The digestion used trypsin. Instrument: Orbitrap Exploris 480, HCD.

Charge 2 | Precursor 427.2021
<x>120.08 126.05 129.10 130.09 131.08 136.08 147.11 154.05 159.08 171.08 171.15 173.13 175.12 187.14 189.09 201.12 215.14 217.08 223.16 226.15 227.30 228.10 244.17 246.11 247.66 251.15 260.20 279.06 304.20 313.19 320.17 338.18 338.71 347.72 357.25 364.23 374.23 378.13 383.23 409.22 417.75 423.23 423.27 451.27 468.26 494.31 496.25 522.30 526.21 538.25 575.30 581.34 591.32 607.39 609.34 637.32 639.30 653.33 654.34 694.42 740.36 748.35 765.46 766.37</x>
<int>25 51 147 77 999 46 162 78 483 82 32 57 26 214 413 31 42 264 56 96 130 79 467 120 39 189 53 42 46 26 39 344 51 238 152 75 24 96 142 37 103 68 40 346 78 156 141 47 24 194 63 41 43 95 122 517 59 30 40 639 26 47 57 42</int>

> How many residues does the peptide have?
7 amino acid residues.

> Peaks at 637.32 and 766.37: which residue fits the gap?
Observed 129.05, residue mass 129.04, matched to glutamate (E).

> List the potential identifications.
SEVDM(diox)LK
Confidence: 90%

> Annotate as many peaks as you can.
129.10 y1-H2O, 130.09 y1-NH3, 147.11 y1, 189.09 a2, 217.08 b2, 260.20 y2, 378.13 internal VDM(diox), 423.23 y3, 538.25 y4, 637.32 y5, 748.35 y6-H2O, 766.37 y6

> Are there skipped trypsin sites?
None were missed.